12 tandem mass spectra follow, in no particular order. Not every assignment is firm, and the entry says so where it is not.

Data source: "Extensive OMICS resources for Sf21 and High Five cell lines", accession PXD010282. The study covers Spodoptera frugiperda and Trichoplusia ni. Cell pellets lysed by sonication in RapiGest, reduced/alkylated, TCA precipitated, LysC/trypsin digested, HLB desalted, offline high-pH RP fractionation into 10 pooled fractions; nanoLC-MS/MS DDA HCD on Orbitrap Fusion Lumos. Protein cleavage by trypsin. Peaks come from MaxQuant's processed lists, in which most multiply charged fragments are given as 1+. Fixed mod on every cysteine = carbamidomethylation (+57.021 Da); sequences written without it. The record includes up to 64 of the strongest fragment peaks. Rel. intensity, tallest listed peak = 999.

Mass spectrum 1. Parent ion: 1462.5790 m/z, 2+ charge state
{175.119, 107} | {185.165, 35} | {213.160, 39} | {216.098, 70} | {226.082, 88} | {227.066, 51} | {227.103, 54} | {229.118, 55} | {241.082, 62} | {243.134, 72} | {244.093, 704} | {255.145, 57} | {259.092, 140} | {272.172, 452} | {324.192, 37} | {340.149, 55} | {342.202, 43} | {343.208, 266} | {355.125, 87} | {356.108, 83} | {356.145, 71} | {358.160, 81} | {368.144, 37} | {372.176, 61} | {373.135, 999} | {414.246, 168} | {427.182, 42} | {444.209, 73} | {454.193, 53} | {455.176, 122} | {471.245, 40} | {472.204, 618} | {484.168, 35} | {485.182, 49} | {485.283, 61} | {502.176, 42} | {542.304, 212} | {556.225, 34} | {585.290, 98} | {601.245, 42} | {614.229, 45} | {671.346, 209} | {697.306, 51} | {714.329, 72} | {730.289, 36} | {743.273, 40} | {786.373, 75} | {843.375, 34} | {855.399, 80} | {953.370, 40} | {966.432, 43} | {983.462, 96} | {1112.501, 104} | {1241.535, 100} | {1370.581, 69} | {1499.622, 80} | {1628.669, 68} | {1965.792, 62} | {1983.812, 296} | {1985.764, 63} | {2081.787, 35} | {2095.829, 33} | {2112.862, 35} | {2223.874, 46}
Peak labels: y1 = 175.119, y2 = 272.172, y3 = 343.208, y4 = 414.246, y5 = 485.283, y6 = 542.304, y7 = 671.346, y8 = 786.373, y9 = 953.370, y18 = 2081.787, b2 = 244.093, b3 = 373.135, b4 = 472.204, b5 = 585.290, b6 = 714.329, b7 = 843.375, y2-NH3 = 255.145, y9-H3PO4 = 855.399, y10-H3PO4 = 983.462, y11-H3PO4 = 1112.501, y12-H3PO4 = 1241.535, y13-H3PO4 = 1370.581, y14-H3PO4 = 1499.622, y15-H3PO4 = 1628.669, y18-H3PO4 = 1983.812, y19-H3PO4 = 2112.862, b2-H2O = 226.082, b2-NH3 = 227.066, b3-H2O = 355.125, b3-NH3 = 356.108, b4-H2O = 454.193, b4-NH3 = 455.176, b6-NH3 = 697.306, a2 = 216.098, a4 = 444.209, internal VI-CO = 185.165, internal VI = 213.160, internal EP = 227.103, internal EV = 229.118, internal EE-H2O = 241.082, internal IE = 243.134, internal EE = 259.092, internal EVI-H2O = 324.192, internal EEV-H2O = 340.149, internal EVI = 342.202, internal EEP = 356.145, internal EEV = 358.160, internal IEE = 372.176, internal EEVI = 471.245, internal PEEEE = 614.229, internal PEEEEE = 743.273
Top candidate: NEEVIEEPEEEEEEEQS(ph)DEGAAAPR
Confidence: 99%

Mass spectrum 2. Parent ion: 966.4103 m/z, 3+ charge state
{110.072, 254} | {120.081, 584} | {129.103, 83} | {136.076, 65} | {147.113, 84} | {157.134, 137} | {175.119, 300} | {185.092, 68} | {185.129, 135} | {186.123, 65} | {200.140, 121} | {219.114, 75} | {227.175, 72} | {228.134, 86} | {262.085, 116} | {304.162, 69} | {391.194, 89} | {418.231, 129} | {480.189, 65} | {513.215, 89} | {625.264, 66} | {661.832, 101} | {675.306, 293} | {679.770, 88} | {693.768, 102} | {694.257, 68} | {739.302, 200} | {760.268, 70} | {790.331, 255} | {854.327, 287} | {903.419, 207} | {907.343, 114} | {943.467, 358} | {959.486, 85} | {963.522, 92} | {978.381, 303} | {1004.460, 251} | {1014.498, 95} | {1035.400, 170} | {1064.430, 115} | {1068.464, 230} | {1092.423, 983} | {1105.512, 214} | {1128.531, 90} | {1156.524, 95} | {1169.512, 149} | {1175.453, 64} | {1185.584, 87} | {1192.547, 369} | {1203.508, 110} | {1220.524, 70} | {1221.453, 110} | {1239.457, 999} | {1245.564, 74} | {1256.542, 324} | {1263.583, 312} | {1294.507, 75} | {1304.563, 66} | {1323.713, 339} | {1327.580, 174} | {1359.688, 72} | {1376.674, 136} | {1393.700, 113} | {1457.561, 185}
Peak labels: y1 = 175.119, y2 = 304.162, y3 = 391.194, y5 = 625.264, y6 = 739.302, y7 = 854.327, y9 = 1068.464, y10 = 1169.512, y11 = 1256.542, y12 = 1327.580, b11 = 1239.457, b12²⁺ = 693.768, b13 = 1457.561, y6-CH4SO = 675.306, y7-CH4SO = 790.331, y8-CH4SO = 903.419, y9-CH4SO = 1004.460, y10-CH4SO = 1105.512, y11-CH4SO = 1192.547, y12-CH4SO = 1263.583, y13-CH4SO = 1376.674, b11-H2O = 1221.453, Imm-H = 110.072, Imm-F = 120.081
Top candidate: M(diox)DHLSCFAGGMFALASTTLDNSM(ox)SER
Confidence: 45%
Other contenders: MDHLSCFAGGM(diox)FALASTTLDNSM(ox)SER, probability 35%
The doubt is over which residue is modified.

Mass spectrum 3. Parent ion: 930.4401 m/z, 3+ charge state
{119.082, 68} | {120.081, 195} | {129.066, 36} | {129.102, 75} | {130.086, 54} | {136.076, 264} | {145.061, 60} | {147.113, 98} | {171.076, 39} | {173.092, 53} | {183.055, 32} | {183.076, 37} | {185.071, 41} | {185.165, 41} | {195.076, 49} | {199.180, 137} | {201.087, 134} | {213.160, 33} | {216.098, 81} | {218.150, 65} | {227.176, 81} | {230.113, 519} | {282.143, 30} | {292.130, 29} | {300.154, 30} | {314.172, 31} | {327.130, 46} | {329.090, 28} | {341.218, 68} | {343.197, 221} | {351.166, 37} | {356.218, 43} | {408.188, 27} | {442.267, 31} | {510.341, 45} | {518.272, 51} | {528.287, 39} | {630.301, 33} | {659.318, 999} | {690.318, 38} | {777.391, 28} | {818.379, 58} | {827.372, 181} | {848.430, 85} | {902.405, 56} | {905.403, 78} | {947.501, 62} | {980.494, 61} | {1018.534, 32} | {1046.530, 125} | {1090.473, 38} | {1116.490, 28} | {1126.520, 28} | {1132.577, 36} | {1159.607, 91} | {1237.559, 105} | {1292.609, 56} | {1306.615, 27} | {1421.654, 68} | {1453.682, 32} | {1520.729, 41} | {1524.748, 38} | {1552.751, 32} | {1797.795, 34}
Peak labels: y1 = 147.113, y2 = 218.150, y4 = 518.272, y6 = 690.318, y8 = 818.379, y9 = 905.403, y12 = 1237.559, b2 = 145.061, b3 = 216.098, b9 = 980.494, b12 = 1306.615, b13 = 1453.682, b14 = 1552.751, y1-H2O = 129.102, y1-NH3 = 130.086, b7-H2O = 659.318, a14 = 1524.748, internal GA = 129.066, internal GAY = 292.130, internal PDN = 327.130, Imm-F = 120.081, Imm-Y = 136.076
Top candidate: SGAYGQLFRPDNFVFGQSGAGN(deam)NWAK
Confidence: 95%

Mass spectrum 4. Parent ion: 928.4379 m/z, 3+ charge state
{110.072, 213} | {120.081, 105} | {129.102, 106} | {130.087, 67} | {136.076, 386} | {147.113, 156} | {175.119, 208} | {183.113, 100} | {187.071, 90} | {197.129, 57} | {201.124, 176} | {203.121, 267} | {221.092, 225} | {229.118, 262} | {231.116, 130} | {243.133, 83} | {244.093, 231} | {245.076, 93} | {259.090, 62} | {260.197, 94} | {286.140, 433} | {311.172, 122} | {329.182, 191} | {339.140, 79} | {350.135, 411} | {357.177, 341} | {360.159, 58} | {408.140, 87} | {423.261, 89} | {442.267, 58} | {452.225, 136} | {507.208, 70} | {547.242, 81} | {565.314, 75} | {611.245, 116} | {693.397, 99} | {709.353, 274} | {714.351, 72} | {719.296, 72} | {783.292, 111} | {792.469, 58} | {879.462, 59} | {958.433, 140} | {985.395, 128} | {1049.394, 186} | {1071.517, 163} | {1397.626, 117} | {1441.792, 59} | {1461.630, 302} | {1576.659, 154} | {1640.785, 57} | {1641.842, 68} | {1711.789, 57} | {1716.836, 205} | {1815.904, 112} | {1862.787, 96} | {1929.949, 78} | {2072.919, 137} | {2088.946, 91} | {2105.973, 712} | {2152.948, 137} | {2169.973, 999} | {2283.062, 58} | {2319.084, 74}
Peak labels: y1 = 147.113, y2 = 260.197, y3 = 423.261, y6 = 693.397, y7 = 792.469, y13 = 1441.792, y15 = 1716.836, y16 = 1815.904, y17 = 1929.949, y20 = 2319.084, b2 = 221.092, b3 = 350.135, y1-H2O = 129.102, y1-NH3 = 130.087, internal LGD = 286.140, Imm-H = 110.072, Imm-Y = 136.076
Top candidate: YGEIEEMNVCDNLGDHLVGNVYIK picked at isotope +2
Confidence: 99%

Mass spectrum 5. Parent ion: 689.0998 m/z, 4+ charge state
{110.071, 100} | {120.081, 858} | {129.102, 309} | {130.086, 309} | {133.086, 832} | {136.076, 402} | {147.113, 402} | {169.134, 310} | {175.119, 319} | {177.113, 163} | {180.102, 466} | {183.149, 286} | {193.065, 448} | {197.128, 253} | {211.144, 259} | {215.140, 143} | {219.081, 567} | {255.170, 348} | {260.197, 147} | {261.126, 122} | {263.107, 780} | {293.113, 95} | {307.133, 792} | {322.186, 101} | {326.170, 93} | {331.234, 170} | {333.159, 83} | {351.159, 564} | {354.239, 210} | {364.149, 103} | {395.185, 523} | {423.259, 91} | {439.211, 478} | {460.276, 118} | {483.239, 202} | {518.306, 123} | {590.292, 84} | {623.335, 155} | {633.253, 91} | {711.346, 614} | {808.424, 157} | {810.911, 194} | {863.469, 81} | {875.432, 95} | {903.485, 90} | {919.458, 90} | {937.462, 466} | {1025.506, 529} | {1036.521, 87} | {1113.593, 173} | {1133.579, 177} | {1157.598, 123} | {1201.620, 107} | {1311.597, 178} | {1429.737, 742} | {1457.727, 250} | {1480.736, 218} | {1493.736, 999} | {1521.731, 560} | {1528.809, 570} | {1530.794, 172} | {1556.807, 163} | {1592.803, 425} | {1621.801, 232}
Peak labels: y1 = 147.113, y2 = 260.197, y3 = 331.234, y4 = 460.276, y5 = 623.335, y7 = 808.424, y8 = 937.462, y9 = 1036.521, y10 = 1133.579, b2 = 261.126, b11 = 1311.597, b13 = 1521.731, y1-H2O = 129.102, y1-NH3 = 130.086, y8-H2O = 919.458, b2-CH4SO = 197.128, b13-CH4SO = 1457.727, b14-CH4SO = 1556.807, a13 = 1493.736, internal PVE = 326.170, internal AYE = 364.149, Imm-F = 120.081, Imm-Y = 136.076
Top candidate: IM(ox)QDEIFGPILPIVPVENAYEAIK plus a calcium ion in place of two protons (+37.947 Da), site not determined
Confidence: 90%

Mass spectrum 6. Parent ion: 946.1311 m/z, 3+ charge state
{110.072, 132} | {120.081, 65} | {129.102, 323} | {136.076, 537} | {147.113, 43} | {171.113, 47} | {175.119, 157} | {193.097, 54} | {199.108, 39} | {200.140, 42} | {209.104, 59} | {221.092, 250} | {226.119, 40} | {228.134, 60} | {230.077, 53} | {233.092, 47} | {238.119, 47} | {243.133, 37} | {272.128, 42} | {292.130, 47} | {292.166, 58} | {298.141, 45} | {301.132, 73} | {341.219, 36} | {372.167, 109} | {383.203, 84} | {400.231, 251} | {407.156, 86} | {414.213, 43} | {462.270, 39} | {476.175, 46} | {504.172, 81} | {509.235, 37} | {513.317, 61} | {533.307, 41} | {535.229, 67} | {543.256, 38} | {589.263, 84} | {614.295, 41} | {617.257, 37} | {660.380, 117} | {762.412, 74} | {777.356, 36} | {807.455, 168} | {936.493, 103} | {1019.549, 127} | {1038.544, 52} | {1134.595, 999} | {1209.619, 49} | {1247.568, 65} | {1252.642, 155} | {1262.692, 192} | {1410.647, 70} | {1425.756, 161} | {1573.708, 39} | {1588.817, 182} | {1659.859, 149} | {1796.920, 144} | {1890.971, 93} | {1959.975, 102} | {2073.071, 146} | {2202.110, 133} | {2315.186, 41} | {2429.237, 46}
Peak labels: y1 = 175.119, y3 = 400.231, y4 = 513.317, y5 = 660.380, y6 = 807.455, y7 = 936.493, y9 = 1134.595, y10 = 1262.692, y11 = 1425.756, y12 = 1588.817, y13 = 1659.859, y14 = 1796.920, y15 = 1959.975, y16 = 2073.071, y17 = 2202.110, y18 = 2315.186, y19 = 2429.237, b2 = 221.092, b3 = 292.130, b4 = 407.156, b11 = 1247.568, b12 = 1410.647, b13 = 1573.708, y3-NH3 = 383.203, b5-NH3 = 504.172, b6-NH3 = 617.257, a2 = 193.097, internal PT-CO = 171.113, internal PT = 199.108, internal NL-CO = 200.140, internal HA = 209.104, internal PQ = 226.119, internal NL = 228.134, internal DN = 230.077, internal LE = 243.133, internal YK = 292.166, internal YH = 301.132, internal YHA = 372.167, internal IYH = 414.213, internal YHAY = 535.229, internal EIYH = 543.256, Imm-H = 110.072, Imm-F = 120.081, Imm-Y = 136.076
Top candidate: YGADNLEIYHAYYKPTEFFIPQR picked at isotope +1
Confidence: 99%

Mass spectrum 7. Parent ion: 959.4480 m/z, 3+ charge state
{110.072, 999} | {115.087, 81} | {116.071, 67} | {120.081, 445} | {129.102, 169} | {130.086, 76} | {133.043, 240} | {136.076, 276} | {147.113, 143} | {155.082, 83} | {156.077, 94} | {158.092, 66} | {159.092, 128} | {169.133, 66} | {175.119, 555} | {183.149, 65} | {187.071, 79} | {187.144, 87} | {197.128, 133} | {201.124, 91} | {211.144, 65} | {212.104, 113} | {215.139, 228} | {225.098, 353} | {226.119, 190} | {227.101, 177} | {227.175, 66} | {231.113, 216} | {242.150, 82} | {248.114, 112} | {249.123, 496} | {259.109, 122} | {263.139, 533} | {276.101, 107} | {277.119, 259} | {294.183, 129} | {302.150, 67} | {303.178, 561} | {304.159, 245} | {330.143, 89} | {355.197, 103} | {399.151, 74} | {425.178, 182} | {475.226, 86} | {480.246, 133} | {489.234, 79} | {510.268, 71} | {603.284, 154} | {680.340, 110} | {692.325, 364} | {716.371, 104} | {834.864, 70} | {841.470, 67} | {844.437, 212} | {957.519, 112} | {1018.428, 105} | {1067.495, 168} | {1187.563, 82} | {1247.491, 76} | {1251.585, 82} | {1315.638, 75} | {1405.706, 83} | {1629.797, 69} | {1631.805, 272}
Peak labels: y1 = 175.119, y2 = 303.178, y4 = 475.226, y5 = 603.284, y5²⁺ = 302.150, y6 = 716.371, y7 = 844.437, y8 = 957.519, y12 = 1405.706, y14 = 1631.805, b2 = 277.119, y1-NH3 = 158.092, b2-H2O = 259.109, b3-H2O = 330.143, a2 = 249.123, internal GE = 187.071, internal TV = 201.124, internal PE = 227.101, internal LQ = 242.150, Imm-H = 110.072, Imm-F = 120.081, Imm-C(cam) = 133.043, Imm-Y = 136.076
Top candidate: EFACNGTVVEHPEYGEVLQLQGDQR picked at isotope +1
Confidence: 80%
Other contenders: EFACN(deam)GTVVEHPEYGEVLQLQGDQR, probability 10%
Either deamidation, or the instrument picked a heavier isotope.

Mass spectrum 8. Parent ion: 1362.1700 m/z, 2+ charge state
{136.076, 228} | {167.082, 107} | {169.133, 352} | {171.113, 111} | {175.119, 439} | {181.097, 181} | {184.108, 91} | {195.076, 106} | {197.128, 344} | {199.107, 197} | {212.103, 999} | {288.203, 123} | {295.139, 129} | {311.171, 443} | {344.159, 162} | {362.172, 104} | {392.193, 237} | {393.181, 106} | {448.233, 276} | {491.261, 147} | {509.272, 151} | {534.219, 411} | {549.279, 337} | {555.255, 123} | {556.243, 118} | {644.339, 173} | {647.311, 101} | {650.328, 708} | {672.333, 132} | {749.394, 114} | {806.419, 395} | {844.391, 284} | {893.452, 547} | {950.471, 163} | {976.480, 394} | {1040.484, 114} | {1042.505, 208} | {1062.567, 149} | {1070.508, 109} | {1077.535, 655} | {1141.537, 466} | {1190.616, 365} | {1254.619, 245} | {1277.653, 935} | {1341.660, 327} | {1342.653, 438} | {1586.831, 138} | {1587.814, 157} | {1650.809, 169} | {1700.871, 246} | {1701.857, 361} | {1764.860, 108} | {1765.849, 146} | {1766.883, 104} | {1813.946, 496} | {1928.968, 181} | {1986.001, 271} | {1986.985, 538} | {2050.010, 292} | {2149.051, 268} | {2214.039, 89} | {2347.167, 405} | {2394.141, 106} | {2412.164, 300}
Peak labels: y1 = 175.119, y2 = 288.203, y3 = 448.233, y4 = 549.279, y5 = 650.328, y6 = 749.394, y7 = 806.419, y8 = 893.452, y9 = 1040.484, y10 = 1141.537, y11 = 1254.619, y12 = 1341.660, y10-CH4SO = 1077.535, y11-CH4SO = 1190.616, y12-CH4SO = 1277.653, b18-H2O²⁺ = 950.471, internal LTM(ox) = 362.172, Imm-Y = 136.076, y12 M+1 = 1342.653
Top candidate: LASPSYGDLN(deam)HLISLTM(ox)SGVTTCLR
Confidence: 90%

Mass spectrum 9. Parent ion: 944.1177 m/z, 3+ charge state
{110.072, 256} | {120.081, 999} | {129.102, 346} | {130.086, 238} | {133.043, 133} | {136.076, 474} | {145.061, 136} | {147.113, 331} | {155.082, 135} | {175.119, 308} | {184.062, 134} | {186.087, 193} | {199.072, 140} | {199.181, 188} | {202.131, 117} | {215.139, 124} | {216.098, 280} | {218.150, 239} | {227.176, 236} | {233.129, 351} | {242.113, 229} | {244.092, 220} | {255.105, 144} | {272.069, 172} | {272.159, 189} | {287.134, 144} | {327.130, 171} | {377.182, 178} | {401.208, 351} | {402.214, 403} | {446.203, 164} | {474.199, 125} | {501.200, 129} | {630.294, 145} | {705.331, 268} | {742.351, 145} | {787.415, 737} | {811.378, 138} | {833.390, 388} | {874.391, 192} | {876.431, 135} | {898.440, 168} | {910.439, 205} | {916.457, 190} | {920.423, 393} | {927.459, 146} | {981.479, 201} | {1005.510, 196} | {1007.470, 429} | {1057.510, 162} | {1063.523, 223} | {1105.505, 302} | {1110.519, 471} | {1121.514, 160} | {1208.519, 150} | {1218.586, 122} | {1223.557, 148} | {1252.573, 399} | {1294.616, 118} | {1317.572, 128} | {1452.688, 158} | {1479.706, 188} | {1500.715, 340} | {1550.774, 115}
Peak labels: y1 = 147.113, y2 = 218.150, y6 = 705.331, y8 = 833.390, y9 = 920.423, y11 = 1105.505, y12 = 1252.573, b2 = 145.061, b3 = 242.113, b11 = 1218.586, b13 = 1479.706, y1-H2O = 129.102, y1-NH3 = 130.086, y3-H2O = 402.214, internal GAG = 186.087, internal SGA = 216.098, internal PDN = 327.130, internal PYGQ = 446.203, internal PDNF = 474.199, Imm-F = 120.081, Imm-Y = 136.076
Top candidate: SGPYGQLFRPDNFVFGQSGAGNNW(ox)AK
Confidence: 35%

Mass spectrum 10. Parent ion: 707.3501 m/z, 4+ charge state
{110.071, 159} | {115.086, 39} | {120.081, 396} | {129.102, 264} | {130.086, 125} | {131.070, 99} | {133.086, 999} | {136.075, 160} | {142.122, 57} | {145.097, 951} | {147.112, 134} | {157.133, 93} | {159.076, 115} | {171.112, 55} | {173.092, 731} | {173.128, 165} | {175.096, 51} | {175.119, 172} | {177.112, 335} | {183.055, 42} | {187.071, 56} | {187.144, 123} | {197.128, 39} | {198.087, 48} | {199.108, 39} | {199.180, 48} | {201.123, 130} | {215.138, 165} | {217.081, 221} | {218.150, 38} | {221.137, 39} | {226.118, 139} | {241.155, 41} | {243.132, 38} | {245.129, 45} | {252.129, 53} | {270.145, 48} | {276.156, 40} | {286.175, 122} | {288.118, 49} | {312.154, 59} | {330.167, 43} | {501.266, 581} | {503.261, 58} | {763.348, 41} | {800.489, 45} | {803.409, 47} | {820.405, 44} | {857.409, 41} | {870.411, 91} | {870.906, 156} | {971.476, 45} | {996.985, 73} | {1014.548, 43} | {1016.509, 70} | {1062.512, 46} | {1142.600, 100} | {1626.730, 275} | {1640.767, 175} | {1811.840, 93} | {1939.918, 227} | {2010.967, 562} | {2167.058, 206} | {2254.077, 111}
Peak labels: y1 = 147.112, y2 = 276.156, y4 = 501.266, y8 = 1016.509, y13²⁺ = 763.348, y14 = 1626.730, y15²⁺ = 870.411, y17 = 1939.918, y18 = 2010.967, y20 = 2167.058, y21 = 2254.077, b2 = 173.092, b3 = 286.175, b17 = 1640.767, y1-H2O = 129.102, y1-NH3 = 130.086, y18-H2O²⁺ = 996.985, a2 = 145.097, internal AS = 159.076, internal VA = 171.112, internal SL-CO = 173.128, internal DA = 187.071, internal LT-CO = 187.144, internal LT-H2O = 197.128, internal SL = 201.123, internal LT = 215.138, internal TD = 217.081, internal PQ = 226.118, internal EI = 243.132, internal TDA = 288.118, internal LTD-H2O = 312.154, internal LTD = 330.167, y15²⁺ M+1 = 870.906
Top candidate: TALTDASGVASLLTTAEAVICEIPQEK, carrying a calcium ion in place of two protons (+37.947 Da) at an undetermined site
Confidence: 90%

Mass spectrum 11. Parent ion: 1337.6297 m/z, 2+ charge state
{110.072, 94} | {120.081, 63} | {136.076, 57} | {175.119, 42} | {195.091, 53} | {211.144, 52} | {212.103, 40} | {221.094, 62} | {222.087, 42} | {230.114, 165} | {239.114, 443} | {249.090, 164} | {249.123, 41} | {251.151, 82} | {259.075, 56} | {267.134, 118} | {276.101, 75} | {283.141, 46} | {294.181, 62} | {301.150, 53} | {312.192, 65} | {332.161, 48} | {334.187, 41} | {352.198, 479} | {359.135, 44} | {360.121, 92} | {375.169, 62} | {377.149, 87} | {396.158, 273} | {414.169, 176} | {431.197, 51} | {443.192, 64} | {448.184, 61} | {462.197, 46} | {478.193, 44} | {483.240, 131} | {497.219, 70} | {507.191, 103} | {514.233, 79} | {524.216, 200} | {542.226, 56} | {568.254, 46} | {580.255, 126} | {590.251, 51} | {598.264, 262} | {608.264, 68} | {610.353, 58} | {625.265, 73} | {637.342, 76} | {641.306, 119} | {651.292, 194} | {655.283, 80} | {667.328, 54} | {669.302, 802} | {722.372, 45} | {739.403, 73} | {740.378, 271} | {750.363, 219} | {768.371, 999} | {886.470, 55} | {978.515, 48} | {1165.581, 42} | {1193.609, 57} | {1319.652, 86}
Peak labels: y2 = 267.134, y3 = 414.169, y4 = 542.226, b2 = 239.114, b3 = 352.198, b4 = 483.240, b5 = 598.264, b6 = 669.302, b7 = 768.371, b9 = 978.515, y2-H2O = 249.123, y3-H2O = 396.158, y4-H2O = 524.216, y5-H2O = 625.265, b3-H2O = 334.187, b5-H2O = 580.255, b6-H2O = 651.292, b7-H2O = 750.363, a6 = 641.306, a7 = 740.378, internal PL = 211.144, internal TQ-H2O = 212.103, internal GY = 221.094, internal TQ = 230.114, internal M(ox)T = 249.090, internal HL = 251.151, internal QM(ox) = 276.101, internal ATQ-H2O = 283.141, internal PLT-H2O = 294.181, internal ATQ = 301.150, internal PLT = 312.192, internal TQM(ox) = 377.149, internal LMDA = 431.197, internal ATQM(ox) = 448.184, internal GQEF = 462.197, internal TQM(ox)T = 478.193, internal HLMD = 497.219, internal PLTLGQ = 610.353, Imm-H = 110.072, Imm-F = 120.081, Imm-Y = 136.076
Top candidate: THLMDAVPLTLGQEFSGYATQM(ox)TF
Confidence: 90%
Cleavage: one end was not made by the enzyme

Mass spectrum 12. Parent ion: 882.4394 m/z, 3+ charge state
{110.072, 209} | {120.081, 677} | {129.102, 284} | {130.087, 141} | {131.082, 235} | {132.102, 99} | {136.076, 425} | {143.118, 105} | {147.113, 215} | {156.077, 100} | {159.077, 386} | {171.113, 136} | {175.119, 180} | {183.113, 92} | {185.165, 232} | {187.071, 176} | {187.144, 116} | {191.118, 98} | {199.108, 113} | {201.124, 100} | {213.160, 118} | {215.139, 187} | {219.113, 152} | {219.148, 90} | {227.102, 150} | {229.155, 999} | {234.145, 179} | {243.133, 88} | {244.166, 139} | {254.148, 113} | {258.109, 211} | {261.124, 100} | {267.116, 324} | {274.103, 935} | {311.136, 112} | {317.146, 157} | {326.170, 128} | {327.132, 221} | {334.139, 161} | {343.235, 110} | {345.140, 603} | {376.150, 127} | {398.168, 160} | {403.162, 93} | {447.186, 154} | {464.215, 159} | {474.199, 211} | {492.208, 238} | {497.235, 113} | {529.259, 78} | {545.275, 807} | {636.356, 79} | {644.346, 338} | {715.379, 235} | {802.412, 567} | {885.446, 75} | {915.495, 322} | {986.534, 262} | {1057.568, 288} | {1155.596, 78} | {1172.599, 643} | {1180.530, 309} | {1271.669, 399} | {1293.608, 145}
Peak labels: y1 = 175.119, b3 = 326.170, b11 = 1180.530, b12 = 1293.608, b22²⁺ = 1155.596, Imm-H = 110.072
Top candidate: LPDHVTMEEGALLEPLSVGIHACR picked at isotope +1
Confidence: 25%